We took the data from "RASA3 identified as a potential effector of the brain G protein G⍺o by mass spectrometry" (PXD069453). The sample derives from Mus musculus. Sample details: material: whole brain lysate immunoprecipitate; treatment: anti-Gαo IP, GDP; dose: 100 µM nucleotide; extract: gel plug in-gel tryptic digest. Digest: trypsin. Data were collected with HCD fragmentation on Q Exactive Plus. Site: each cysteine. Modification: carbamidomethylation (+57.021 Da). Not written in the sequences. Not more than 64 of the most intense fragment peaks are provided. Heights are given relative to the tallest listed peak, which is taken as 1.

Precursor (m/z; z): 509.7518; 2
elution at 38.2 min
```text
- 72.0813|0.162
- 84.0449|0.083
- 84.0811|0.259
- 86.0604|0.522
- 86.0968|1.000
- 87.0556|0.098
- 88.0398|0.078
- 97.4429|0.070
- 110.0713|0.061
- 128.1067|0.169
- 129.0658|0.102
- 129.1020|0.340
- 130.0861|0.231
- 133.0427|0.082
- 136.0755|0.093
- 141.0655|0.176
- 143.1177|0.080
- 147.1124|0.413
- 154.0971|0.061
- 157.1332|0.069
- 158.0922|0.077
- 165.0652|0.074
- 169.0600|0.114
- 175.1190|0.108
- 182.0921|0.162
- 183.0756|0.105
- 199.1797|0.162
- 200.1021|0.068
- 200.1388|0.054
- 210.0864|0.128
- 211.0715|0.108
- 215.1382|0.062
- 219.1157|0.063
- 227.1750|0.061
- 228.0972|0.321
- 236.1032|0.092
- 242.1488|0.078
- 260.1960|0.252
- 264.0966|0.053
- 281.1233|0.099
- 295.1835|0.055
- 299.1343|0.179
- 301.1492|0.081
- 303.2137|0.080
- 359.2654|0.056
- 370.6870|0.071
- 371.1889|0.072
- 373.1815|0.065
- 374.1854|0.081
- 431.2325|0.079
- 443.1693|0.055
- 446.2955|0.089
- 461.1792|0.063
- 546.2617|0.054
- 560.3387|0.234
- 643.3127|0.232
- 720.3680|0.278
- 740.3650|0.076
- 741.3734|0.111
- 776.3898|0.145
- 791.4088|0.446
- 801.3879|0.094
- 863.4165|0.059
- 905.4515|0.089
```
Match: [Acetyl]-ANACNSVIK
Conf.: likely, 80%
Annotated peaks: 147.1124 -> y1+ | 260.1960 -> y2+ | 359.2654 -> y3+ | 446.2955 -> y4+ | 560.3387 -> y5+ | 720.3680 -> y6+ | 791.4088 -> y7+ | 905.4515 -> y8+ | 228.0972 -> b2+ | 299.1343 -> b3+ | 129.1020 -> y1-H2O+ | 130.0861 -> y1-NH3+ | 215.1382 -> y4-NH3++ | 210.0864 -> b2-H2O+ | 211.0715 -> b2-NH3+ | 281.1233 -> b3-H2O+ | 86.0604 -> a1+ | 200.1021 -> a2+ | 301.1492 -> int(NSV) | 461.1792 -> int(CNSV) | 72.0813 -> immonium V | 84.0811 -> immonium K-NH3 | 86.0968 -> immonium L/I | 87.0556 -> immonium N | 133.0427 -> immonium C(cam)